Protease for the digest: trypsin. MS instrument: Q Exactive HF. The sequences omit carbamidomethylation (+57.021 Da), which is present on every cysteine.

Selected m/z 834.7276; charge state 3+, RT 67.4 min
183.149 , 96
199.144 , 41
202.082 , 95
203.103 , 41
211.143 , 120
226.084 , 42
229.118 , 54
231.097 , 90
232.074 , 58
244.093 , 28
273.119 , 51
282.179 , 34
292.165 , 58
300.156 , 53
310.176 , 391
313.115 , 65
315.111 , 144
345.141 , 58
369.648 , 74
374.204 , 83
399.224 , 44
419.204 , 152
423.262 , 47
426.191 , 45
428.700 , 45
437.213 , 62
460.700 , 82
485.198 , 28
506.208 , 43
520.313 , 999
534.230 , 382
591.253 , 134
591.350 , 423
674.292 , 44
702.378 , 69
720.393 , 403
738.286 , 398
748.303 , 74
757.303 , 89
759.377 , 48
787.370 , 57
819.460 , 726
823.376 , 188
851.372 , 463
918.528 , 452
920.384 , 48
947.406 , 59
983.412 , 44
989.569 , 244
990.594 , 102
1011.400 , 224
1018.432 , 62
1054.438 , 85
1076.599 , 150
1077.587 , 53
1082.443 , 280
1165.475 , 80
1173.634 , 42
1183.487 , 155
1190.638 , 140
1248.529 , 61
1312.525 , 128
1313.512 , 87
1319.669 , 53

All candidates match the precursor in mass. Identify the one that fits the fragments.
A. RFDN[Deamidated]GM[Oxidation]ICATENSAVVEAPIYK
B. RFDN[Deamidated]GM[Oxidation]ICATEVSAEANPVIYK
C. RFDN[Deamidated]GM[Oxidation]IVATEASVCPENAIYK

Candidate A. b and y ions matched to peaks: 24 for A, 16 for B and 9 for C.

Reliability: almost certain
Peak annotations: 520.31 (y4), 819.46 (y7), 851.37 (b7), 918.53 (y8), 591.35 (y5), 720.39 (y6), 738.29 (b6), 310.18 (y2), 534.23 (b4), 1082.44 (b9), 989.57 (y9), 1011.40 (b8), 823.38 (a7), 1183.49 (b10), 419.20 (b3), 1076.60 (y10), 1190.64 (y11), 591.25 (b5), 1312.53 (b11), 211.14 (PI internal), 183.15 (PI-CO internal), 202.08 (NS internal), 231.10 (TE internal), 757.30 (b13²⁺), 1054.44 (a9), 374.20 (PIY internal), 1165.48 (b10-H2O), 748.30 (b13-H2O²⁺), 369.65 (b6²⁺), 702.38 (y6-H2O), 1248.53 (b11-CH4SO), 947.41 (b17-H2O²⁺), 345.14 (TEN internal), 292.17 (y2-H2O), 232.07 (CA internal), 787.37 (b7-CH4SO), 229.12 (VE internal), 1319.67 (y12), 300.16 (VEA internal), 273.12 (NSA internal), 423.26 (y3), 426.19 (b7²⁺), 674.29 (b6-CH4SO), 983.41 (b18-NH3²⁺), 399.22 (AVVE internal), 506.21 (b8²⁺), 226.08 (EN-H2O internal), 203.10 (TE-CO internal), 199.14 (VV internal), 282.18 (API internal), 244.09 (EN internal)